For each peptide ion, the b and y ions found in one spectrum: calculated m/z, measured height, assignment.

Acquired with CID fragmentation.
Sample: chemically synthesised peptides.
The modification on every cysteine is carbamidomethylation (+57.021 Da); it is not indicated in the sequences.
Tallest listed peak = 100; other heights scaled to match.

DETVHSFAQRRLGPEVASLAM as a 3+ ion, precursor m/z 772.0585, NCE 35
221.095 (rel. 1) y2
245.077 (rel. 1) b2
334.180 (rel. 1) y3
335.146 (rel. 1) b6(2+)
346.124 (rel. 1) b3
421.212 (rel. 1) y4
444.198 (rel. 1) b8(2+)
445.193 (rel. 1) b4
492.249 (rel. 1) y5
508.228 (rel. 1) b9(2+)
572.313 (rel. 1) y11(2+)
582.252 (rel. 2) b5
586.278 (rel. 1) b10(2+)
591.317 (rel. 1) y6
650.364 (rel. 1) y12(2+)
664.329 (rel. 1) b11(2+)
669.284 (rel. 1) b6
714.393 (rel. 4) y13(2+)
720.360 (rel. 1) y7
749.381 (rel. 2) b13(2+)
749.912 (rel. 2) y14(2+)
816.352 (rel. 1) b7
817.412 (rel. 1) y8
823.446 (rel. 3) y15(2+)
862.429 (rel. 4) b15(2+)
866.962 (rel. 11) y16(2+)
874.434 (rel. 1) y9
887.389 (rel. 1) b8
911.963 (rel. 11) b16(2+)
935.491 (rel. 28) y17(2+)
947.482 (rel. 18) b17(2+)
985.025 (rel. 6) y18(2+)
987.518 (rel. 1) y10
990.998 (rel. 46) b18(2+)
1015.448 (rel. 1) b9
1035.549 (rel. 9) y19(2+)
1047.540 (rel. 100) b19(2+)
1083.059 (rel. 93) b20(2+)
1100.071 (rel. 1) y20(2+)
1143.619 (rel. 1) y11
1171.549 (rel. 1) b10
1299.720 (rel. 1) y12
1327.650 (rel. 1) b11
1498.816 (rel. 1) y14

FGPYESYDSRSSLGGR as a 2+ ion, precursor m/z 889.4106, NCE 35
289.162 (rel. 2) y3
302.150 (rel. 2) b3
402.246 (rel. 4) y4
410.225 (rel. 21) y8(2+)
465.213 (rel. 4) b4
467.739 (rel. 2) y9(2+)
489.278 (rel. 7) y5
549.270 (rel. 7) y10(2+)
576.310 (rel. 19) y6
592.786 (rel. 31) y11(2+)
594.256 (rel. 8) b5
645.275 (rel. 8) b11(2+)
657.308 (rel. 4) y12(2+)
681.288 (rel. 5) b6
688.791 (rel. 1) b12(2+)
732.411 (rel. 3) y7
738.839 (rel. 2) y13(2+)
773.844 (rel. 1) b14(2+)
787.366 (rel. 14) y14(2+)
802.355 (rel. 21) b15(2+)
815.876 (rel. 7) y15(2+)
819.443 (rel. 100) y8
844.351 (rel. 6) b7
934.470 (rel. 3) y9
959.378 (rel. 35) b8
1046.410 (rel. 1) b9
1097.533 (rel. 2) y10
1184.565 (rel. 6) y11
1202.511 (rel. 9) b10
1289.543 (rel. 3) b11
1313.608 (rel. 1) y12
1376.575 (rel. 2) b12
1476.671 (rel. 1) y13
1489.659 (rel. 3) b13
1546.681 (rel. 2) b14
1573.724 (rel. 1) y14
1603.702 (rel. 6) b15

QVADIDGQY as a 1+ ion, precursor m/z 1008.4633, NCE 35
299.171 (rel. 2) b3
310.140 (rel. 4) y2
367.161 (rel. 4) y3
414.198 (rel. 11) b4
482.188 (rel. 54) y4
527.282 (rel. 24) b5
595.272 (rel. 16) y5
642.309 (rel. 25) b6
699.331 (rel. 37) b7
710.299 (rel. 29) y6
781.336 (rel. 40) y7
827.389 (rel. 100) b8
880.405 (rel. 3) y8